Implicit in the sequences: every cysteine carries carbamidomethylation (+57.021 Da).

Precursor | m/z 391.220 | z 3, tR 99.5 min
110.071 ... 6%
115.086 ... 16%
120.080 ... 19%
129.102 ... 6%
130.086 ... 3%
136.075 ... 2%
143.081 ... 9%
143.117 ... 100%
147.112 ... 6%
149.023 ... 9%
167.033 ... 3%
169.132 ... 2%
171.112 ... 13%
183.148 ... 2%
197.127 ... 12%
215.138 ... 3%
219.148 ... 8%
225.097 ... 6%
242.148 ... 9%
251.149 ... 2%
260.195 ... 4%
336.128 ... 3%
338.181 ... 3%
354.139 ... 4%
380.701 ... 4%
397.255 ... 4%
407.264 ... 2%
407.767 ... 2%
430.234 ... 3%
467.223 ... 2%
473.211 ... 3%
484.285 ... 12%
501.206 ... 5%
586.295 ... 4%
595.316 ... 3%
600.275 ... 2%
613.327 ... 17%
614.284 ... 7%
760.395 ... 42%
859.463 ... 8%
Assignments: y1 147.112, y2 260.195, y3 397.255, y4 484.285, y5 613.327, y6 760.395, y6²⁺ 380.701, y7 859.463, y7²⁺ 430.234, b2 171.112, b3 242.148, y1-H2O 129.102, y1-NH3 130.086, y5-H2O 595.316, a2 143.117, int(AA-CO) 115.086, int(AA) 143.081, int(SH) 225.097, int(HL) 251.149, int(ESH-H2O) 336.128, int(SHL) 338.181, int(ESH) 354.139, int(ESHL) 467.223, int(FESH) 501.206, immonium H 110.071, immonium F 120.080
Suggested sequence: GLAAVFESHLK
Confidence in the match: 0.99
Could also be: nothing close
Molecular formula: C54H86N14O15
Calculated monoisotopic mass: 1170.6397 Da
Intensity explained: 83%
Cleavages seen: 9 of 10
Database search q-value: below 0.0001
Residues the ladder does not order: G1-L2

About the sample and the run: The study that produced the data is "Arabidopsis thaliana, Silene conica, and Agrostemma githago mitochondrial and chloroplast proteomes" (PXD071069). Proteolysis was carried out with trypsin. MS/MS on Q Exactive HF, fragmentation by HCD.